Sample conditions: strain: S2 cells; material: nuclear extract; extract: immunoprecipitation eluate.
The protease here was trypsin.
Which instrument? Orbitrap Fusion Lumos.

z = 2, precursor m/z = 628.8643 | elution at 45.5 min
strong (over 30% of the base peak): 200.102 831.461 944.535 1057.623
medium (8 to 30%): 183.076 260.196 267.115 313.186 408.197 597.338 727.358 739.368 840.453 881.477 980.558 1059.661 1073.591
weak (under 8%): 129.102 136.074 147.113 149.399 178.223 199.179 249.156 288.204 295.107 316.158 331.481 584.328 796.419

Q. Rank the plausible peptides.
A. AQLLDQNTLLK
Assignment confidence: 0.99

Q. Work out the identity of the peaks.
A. 129.102 (y1-H2O), 147.113 (y1), 183.076 (b2-NH3), 200.102 (b2), 260.196 (y2), 313.186 (b3), 831.461 (y7), 944.535 (y8), 1057.623 (y9)

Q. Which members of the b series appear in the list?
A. b2 and b3.